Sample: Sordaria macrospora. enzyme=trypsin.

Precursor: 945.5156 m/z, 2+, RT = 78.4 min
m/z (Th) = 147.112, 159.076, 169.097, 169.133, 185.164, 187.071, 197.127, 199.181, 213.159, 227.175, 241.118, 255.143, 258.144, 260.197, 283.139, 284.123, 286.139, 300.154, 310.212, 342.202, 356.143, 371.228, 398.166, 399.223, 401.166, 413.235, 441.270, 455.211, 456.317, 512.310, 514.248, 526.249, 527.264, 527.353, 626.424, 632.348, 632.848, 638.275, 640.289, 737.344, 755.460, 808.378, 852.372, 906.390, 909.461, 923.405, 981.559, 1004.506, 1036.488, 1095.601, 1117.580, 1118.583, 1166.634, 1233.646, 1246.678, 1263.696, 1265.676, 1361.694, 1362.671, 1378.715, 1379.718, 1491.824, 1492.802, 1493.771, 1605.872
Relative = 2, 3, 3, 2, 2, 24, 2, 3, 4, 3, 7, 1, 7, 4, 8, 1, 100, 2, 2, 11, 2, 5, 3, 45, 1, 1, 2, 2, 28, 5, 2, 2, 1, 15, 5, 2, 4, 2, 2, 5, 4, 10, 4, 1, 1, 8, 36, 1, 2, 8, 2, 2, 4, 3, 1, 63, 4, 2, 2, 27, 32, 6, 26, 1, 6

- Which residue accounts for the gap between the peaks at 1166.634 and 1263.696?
  The two peaks differ by 97.062; this matches proline (P), residue mass 97.053.

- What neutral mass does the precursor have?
  1889.017 Da, obtained as 2 × (m/z − 1.00728).

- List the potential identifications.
  DAVIIDPANPEEVAPVLK
Posterior probability: 99%

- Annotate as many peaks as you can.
  147.112 (y1), 159.076 (a2), 169.097 (int PA), 169.133 (int PV-CO), 185.164 (int VI-CO), 187.071 (b2), 197.127 (int PV), 199.181 (int II-CO), 213.159 (int VI), 227.175 (int II), 258.144 (a3), 260.197 (y2), 283.139 (int PAN), 284.123 (int DPA), 286.139 (b3), 300.154 (int EVA), 310.212 (int PVL), 342.202 (int IID), 356.143 (int PEE), 371.228 (a4), 398.166 (int DPAN), 399.223 (b4), 441.270 (int VIID), 455.211 (int PEEV), 456.317 (y4), 512.310 (b5), 526.249 (int PEEVA), 527.353 (y5), 626.424 (y6), 632.348 (y12++), 638.275 (int PANPEE), 755.460 (y7), 909.461 (b9), 981.559 (y9), 1095.601 (y10), 1166.634 (y11), 1263.696 (y12), 1361.694 (y13-NH3), 1378.715 (y13), 1379.718 (y13 13C)

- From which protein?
  hydroxyacylglutathione hydrolase (SMACR_02597, A0A8S9A722), residues 52 to 69.

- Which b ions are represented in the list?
  b2, b3, b4, b5 and b9.